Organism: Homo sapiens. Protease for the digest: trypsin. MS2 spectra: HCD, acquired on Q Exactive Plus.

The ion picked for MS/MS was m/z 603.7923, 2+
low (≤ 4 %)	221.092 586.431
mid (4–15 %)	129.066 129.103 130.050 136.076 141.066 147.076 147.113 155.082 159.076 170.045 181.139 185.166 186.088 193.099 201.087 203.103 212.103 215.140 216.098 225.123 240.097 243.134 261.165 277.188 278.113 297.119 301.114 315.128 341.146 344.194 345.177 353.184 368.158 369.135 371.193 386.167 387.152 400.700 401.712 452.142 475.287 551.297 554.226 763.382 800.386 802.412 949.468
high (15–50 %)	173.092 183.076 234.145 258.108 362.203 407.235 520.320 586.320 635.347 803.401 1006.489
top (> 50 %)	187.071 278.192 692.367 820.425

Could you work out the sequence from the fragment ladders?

Precursor m/z 603.7923 at 2+ works out to 1205.570 Da neutral mass.

y-ion series, C-terminus onward, starting at 19.018 (water plus a proton):
y1 181.139: +162.121 = R(+6.02)
y2 278.192: +97.053 = P
y3 407.235: +129.043 = E
y4 520.320: +113.085 = L/I
y5 635.347: +115.027 = D
y6 692.367: +57.020 = G
y7 820.425: +128.058 = Q
y8 949.468: +129.043 = E
y9 1006.489: +57.021 = G
From: last y ion; to: whole peptide (MH+); difference: 200.09 = a gap (could be A + E, in either order)

b series, N-terminal residue first, counted from a proton (1.007):
b2 201.087: +200.080 = a gap (could be A + E, or C + P, in either order)
b3 258.108: +57.021 = G
b4 387.152: +129.044 = E

Partial sequence: {200.080}GEQGDLEPR(+6). Mass does not tell L from I, so L stands for either.

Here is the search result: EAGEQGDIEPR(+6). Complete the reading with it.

EA accounts for the 200.080 gap (calc. 200.080).
The whole peptide comes to 1205.562 Da, against 1205.570 measured.

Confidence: 99%
Fragment annotation:
| m/z | ion |
|---|---|
| 181.139 | y1 +R(+6) |
| 278.192 | y2 +P |
| 407.235 | y3 +E |
| 520.320 | y4 +I |
| 635.347 | y5 +D |
| 692.367 | y6 +G |
| 820.425 | y7 +Q |
| 949.468 | y8 +E |
| 1006.489 | y9 +G |
| 201.087 | b2 +EA |
| 258.108 | b3 +G |
| 387.152 | b4 +E |
| 261.165 | y2-NH3 |
| 802.412 | y7-H2O |
| 803.401 | y7-NH3 |
| 401.712 | y7-H2O^2 |
| 183.076 | b2-H2O |
| 240.097 | b3-H2O |
| 554.226 | b6-H2O |
| 173.092 | a2 |
| 129.066 | internal AG |
| 159.076 | internal GE-CO |
| 186.088 | internal QG |
| 187.071 | internal GE |
| 215.140 | internal IE-CO |
| 225.123 | internal IE-H2O |
| 243.134 | internal IE |
| 297.119 | internal GEQ-H2O |
| 301.114 | internal QGD |
| 315.128 | internal GEQ |
| 386.167 | internal AGEQ |